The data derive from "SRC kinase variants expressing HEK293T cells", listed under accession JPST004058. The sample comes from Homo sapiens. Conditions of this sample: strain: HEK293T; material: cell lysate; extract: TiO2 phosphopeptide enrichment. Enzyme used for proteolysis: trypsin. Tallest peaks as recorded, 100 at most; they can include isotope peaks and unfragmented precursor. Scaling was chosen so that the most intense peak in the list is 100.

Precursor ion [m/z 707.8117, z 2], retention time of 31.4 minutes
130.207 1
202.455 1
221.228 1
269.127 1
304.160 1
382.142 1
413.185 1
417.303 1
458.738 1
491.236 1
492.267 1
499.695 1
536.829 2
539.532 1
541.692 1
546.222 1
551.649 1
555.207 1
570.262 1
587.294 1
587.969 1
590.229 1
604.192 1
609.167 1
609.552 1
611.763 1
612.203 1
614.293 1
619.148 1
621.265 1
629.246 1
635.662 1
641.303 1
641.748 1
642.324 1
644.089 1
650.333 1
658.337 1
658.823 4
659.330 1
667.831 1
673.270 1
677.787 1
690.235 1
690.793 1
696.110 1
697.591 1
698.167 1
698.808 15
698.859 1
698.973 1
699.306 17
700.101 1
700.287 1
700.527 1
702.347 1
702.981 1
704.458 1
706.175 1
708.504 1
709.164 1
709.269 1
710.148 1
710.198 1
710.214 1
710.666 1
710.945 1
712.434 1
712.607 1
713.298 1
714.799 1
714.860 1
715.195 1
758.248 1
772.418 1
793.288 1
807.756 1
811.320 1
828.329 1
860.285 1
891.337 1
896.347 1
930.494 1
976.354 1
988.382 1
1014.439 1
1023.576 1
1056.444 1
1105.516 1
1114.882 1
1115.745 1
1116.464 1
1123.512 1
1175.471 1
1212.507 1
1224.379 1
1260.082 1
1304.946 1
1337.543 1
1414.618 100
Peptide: ERDY[+79.9663]IAPWER (about even, 60%)
Precursor neutral mass: 1413.609 Da
Explained peaks:
| m/z | ion |
|---|---|
| 269.127 | b2-NH3 |
| 304.160 | y2 |
| 413.185 | internal-PWE |
| 570.262 | y4-NH3 |
| 587.294 | y4 |
| 641.303 | y5-NH3 |
| 658.337 | y5 |
| 658.823 | precursor-H3PO4²⁺ |
| 659.330 | precursor-H3PO4²⁺ iso1 |
| 698.808 | precursor-H2O²⁺ |
| 699.306 | precursor-NH3²⁺ |
| 828.329 | b6 |
| 1014.439 | y7 |
| 1414.618 | precursor |